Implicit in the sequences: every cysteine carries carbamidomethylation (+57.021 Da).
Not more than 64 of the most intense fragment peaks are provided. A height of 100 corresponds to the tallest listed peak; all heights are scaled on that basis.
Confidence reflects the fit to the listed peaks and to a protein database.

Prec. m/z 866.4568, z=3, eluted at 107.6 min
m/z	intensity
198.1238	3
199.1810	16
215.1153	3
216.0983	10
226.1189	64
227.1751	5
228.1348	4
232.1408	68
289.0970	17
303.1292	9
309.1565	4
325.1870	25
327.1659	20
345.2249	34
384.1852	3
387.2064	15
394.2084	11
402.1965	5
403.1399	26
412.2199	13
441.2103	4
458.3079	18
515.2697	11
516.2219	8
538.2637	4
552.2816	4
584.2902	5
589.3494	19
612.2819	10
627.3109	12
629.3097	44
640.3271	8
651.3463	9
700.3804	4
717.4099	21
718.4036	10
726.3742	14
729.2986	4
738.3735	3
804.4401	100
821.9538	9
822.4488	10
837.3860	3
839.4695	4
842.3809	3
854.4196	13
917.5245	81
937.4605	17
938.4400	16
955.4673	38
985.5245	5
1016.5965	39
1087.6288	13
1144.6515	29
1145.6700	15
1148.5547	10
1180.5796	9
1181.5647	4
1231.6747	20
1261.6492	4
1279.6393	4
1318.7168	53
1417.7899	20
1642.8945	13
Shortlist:
1) LICQNPQTPQVSSGAVLSQMLLGR	very high
Elemental formula: C110H189N33O35S2 | Theoretical neutral mass: 2596.3465 Da | Error: +0.8 ppm | Intensity explained: 90% | Backbone bonds with an ion: 19 of 23 | Protein match: Transcriptional regulator, LysR family (Pden_3972, A1B944) | Species: Paracoccus denitrificans
Annotated peaks:
232.1408	y2
345.2249	y3
458.3079	y4
589.3494	y5
717.4099	y6
804.4401	y7
917.5245	y8
1016.5965	y9
1087.6288	y10
1144.6515	y11
1231.6747	y12
1318.7168	y13
1417.7899	y14
1642.8945	y16
821.9538	y16²⁺
227.1751	b2
387.2064	b3
515.2697	b4
629.3097	b5
854.4196	b7
955.4673	b8
1180.5796	b10
1279.6393	b11
215.1153	y2-NH3
700.3804	y6-NH3
394.2084	y7-NH3²⁺
651.3463	y13-NH3²⁺
612.2819	b5-NH3
837.3860	b7-NH3
937.4605	b8-H2O
938.4400	b8-NH3
199.1810	a2
198.1238	internal PQ-CO
216.0983	internal SQ
226.1189	internal PQ
228.1348	internal QV
289.0970	internal CQ
303.1292	internal SSGA
309.1565	internal PQT-H2O
325.1870	internal PQV
327.1659	internal PQT
402.1965	internal QVSS
403.1399	internal CQN
412.2199	internal PQVS
441.2103	internal NPQT
516.2219	internal ICQN
552.2816	internal PQTPQ
822.4488	y16²⁺ 13C

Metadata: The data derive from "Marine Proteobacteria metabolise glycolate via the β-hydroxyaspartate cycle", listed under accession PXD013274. Organism(s): Paracoccus denitrificans PD1222. Recorded for this sample: strain: PD1222; material: cells; time: mid-exponential phase; extract: SDS lysate, tryptic peptides (SP3). The proteins underwent trypsin digestion. Source instrument: Q Exactive.